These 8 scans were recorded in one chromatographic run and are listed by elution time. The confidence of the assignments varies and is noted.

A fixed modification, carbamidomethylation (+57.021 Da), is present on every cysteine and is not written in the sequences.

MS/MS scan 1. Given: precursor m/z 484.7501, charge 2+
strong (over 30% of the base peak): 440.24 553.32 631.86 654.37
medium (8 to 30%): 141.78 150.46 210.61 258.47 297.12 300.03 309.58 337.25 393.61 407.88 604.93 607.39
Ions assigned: [(440.24, "y3"), (553.32, "y4"), (654.37, "y5"), (297.12, "b3-H2O")]
First choice: EGQTICVR(+6)
Certainty: 0.85
Other possibilities: n/a
Theoretical neutral mass: 967.4852 Da

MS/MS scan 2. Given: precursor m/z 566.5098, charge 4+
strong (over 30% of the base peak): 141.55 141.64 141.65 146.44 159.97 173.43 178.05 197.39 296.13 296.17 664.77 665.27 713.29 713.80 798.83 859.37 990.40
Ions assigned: [(296.17, "y2"), (859.37, "y8"), (990.40, "y9"), (664.77, "y13^2+"), (713.29, "y14^2+"), (798.83, "y17^2+"), (665.27, "y13^2+ isotope"), (713.80, "y14^2+ isotope")]
First choice: APK(+4)PDGPGGGPGGSHMGGNYGDDR(+6)
Certainty: 0.90
Other possibilities: n/a
Theoretical neutral mass: 2262.0117 Da

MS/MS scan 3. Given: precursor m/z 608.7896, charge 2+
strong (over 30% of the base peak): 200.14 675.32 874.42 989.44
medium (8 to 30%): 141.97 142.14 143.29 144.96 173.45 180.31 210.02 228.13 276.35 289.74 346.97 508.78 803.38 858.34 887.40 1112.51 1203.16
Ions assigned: [(675.32, "y5"), (803.38, "y6"), (874.42, "y7"), (989.44, "y8"), (228.13, "b2"), (200.14, "a2")]
First choice: NLDAQYEMAR(+6)
Certainty: 0.90
Other possibilities: n/a
Theoretical neutral mass: 1215.5650 Da

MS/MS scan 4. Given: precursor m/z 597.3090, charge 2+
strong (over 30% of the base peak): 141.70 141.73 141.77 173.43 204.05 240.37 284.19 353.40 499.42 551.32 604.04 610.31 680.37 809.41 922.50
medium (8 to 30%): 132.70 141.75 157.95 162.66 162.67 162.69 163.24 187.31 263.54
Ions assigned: [(551.32, "y4"), (680.37, "y5"), (809.41, "y6"), (922.50, "y7")]
First choice: DGVLEEQIER(+6)
Certainty: 0.90
Other possibilities: n/a
Theoretical neutral mass: 1192.6031 Da

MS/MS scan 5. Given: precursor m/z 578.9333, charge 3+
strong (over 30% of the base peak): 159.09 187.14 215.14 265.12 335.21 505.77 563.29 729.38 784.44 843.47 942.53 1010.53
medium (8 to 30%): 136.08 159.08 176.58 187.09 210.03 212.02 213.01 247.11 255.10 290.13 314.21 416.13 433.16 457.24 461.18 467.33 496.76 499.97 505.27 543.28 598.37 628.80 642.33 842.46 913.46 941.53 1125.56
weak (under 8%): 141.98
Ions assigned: [(335.21, "y3"), (467.33, "y4"), (598.37, "y5"), (784.44, "y7"), (457.24, "y8^2+"), (1010.53, "y9"), (505.77, "y9^2+"), (1125.56, "y10"), (563.29, "y10^2+"), (628.80, "y11^2+"), (496.76, "y9-H2O^2+"), (461.18, "b3-H2O"), (265.12, "a2"), (433.16, "internal WMD"), (136.08, "Imm-Y"), (159.09, "Imm-W")]
First choice: EYWMDPEGEMK(+4)PGR(+6)
Certainty: 0.99
Other possibilities: n/a
Theoretical neutral mass: 1733.7787 Da

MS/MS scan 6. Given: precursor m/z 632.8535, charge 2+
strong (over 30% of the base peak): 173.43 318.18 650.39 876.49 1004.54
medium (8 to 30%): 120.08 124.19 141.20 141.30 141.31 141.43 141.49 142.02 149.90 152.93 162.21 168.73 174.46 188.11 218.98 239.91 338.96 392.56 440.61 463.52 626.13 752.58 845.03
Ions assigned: [(650.39, "y6"), (876.49, "y8"), (1004.54, "y10"), (318.18, "b3"), (120.08, "Imm-F")]
First choice: LFGAPEPSTIAR(+6)
Certainty: 0.80
Other possibilities: n/a

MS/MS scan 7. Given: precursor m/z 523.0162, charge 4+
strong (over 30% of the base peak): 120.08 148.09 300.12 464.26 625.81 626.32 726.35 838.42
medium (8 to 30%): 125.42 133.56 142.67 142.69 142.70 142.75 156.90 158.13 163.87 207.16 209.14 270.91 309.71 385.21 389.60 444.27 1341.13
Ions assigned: [(209.14, "y3^2+"), (838.42, "y6"), (625.81, "y10^2+"), (464.26, "b4"), (726.35, "b6"), (626.32, "b11^2+"), (300.12, "internal PSD"), (120.08, "Imm-F")]
First choice: HVINFDLPSDIEEYVHR(+6)
Certainty: 0.75
Other possibilities: n/a

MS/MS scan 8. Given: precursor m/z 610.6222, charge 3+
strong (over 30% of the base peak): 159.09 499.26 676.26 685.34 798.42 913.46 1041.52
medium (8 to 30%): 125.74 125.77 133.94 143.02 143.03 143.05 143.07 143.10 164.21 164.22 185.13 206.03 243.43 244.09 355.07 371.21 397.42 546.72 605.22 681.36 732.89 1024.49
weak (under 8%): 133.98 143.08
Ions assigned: [(185.13, "y1"), (371.21, "y2"), (499.26, "y3"), (685.34, "y4"), (798.42, "y5"), (913.46, "y6"), (1041.52, "y7"), (605.22, "b5"), (676.26, "b6"), (1024.49, "y7-NH3"), (244.09, "internal DQ"), (159.09, "Imm-W")]
First choice: MTDQEAIQDLWQWR(+10)
Certainty: 0.99
Other possibilities: n/a
Theoretical neutral mass: 1828.8442 Da

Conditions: The sample was sourced from Homo sapiens. The sample was digested using trypsin. The fragmentation method was HCD, and the measurements were made on Orbitrap Fusion.